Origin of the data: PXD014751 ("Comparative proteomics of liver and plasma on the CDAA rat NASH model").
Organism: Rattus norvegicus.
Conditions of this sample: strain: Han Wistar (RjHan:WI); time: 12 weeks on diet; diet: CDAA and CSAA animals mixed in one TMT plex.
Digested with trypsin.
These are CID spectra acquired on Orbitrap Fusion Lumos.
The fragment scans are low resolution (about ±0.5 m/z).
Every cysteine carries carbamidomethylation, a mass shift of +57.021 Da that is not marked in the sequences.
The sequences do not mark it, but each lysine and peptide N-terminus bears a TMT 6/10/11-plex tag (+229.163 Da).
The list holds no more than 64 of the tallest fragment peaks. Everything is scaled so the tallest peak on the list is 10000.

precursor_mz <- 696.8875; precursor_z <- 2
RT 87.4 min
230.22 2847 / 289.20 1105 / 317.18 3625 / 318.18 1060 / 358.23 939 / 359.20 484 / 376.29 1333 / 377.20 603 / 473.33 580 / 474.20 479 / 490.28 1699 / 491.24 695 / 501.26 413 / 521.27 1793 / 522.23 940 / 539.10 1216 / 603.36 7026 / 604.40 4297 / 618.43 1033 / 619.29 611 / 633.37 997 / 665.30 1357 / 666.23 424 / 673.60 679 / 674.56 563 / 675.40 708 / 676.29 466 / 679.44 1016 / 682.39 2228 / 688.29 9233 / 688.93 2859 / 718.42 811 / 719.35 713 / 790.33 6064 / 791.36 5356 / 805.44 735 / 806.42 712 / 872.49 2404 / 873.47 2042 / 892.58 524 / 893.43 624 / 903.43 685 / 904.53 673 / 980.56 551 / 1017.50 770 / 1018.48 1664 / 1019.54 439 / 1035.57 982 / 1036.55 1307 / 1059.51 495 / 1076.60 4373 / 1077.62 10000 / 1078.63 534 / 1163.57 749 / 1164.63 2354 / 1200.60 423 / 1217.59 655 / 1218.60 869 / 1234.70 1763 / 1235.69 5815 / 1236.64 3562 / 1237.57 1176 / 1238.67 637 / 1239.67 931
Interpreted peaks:
376.29 y1
490.28 y2
603.36 y3
718.42 y4
805.44 y5
892.58 y6
1076.60 y8
539.10 y8++
317.18 b1
501.26 b3
675.40 b5
790.33 b6
903.43 b7
1017.50 b8
358.23 y1-H2O
1059.51 y8-NH3
289.20 a1
688.29 parent-H2O++
491.24 y2 M+1
Leading candidate: SPSSSDINK
Confidence in the match: very strong, 99%
Close rivals: none
Mods: only the fixed ones
Calculated monoisotopic mass: 1391.7662 Da
Mass error: -4.1 ppm
Share of listed intensity explained: 37%
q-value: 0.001
Taxon: Rattus norvegicus
Residues whose order the peaks leave open: P2-S3